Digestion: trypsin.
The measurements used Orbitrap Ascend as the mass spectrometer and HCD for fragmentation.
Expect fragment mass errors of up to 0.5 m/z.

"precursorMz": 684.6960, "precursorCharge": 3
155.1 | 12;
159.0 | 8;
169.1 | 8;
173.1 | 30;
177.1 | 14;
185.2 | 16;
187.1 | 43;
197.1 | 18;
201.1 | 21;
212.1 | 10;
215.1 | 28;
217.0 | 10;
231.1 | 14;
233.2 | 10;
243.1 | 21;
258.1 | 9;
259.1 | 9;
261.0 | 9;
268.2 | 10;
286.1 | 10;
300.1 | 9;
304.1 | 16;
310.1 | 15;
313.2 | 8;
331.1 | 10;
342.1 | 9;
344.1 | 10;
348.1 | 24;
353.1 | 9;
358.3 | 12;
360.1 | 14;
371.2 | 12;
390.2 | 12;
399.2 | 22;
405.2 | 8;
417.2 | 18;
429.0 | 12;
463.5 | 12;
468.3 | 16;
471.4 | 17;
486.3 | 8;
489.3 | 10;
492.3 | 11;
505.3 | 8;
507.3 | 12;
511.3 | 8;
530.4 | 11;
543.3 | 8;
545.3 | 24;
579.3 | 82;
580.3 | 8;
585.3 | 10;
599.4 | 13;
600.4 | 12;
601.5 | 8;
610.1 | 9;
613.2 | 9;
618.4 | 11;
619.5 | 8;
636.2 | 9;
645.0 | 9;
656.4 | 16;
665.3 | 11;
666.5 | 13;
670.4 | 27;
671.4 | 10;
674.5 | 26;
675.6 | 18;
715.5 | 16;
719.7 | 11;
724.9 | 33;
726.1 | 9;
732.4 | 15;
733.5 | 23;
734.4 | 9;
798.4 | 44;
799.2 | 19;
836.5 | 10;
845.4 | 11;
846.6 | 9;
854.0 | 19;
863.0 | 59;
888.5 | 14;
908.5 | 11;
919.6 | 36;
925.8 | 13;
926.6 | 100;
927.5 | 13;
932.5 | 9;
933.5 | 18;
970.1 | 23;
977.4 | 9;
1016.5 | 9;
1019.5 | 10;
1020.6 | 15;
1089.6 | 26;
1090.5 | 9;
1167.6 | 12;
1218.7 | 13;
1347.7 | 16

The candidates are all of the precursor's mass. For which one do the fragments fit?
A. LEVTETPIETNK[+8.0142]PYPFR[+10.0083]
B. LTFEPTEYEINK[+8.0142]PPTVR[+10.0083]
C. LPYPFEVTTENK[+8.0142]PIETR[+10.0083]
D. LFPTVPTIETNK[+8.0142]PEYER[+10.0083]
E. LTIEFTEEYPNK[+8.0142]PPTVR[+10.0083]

LTIEFTEEYPNK[+8.0142]PPTVR[+10.0083], labeled E.

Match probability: 0.99
Interpreted peaks: 185.2 = y(1)+, 187.1 = a(2)+, 215.1 = b(2)+, 300.1 = a(3)+, 545.3 = y(9)++, 579.3 = y(5)+, 580.3 = y(5)+ isotope, 610.1 = y(10)++, 674.5 = y(11)++, 715.5 = y(6)+, 724.9 = y(12)++, 798.4 = y(13)++, 863.0 = y(14)++, 919.6 = y(15)++, 926.6 = y(8)+, 927.5 = y(8)+ isotope, 970.1 = y(16)++, 1089.6 = y(9)+, 1090.5 = y(9)+ isotope, 1218.7 = y(10)+, 1347.7 = y(11)+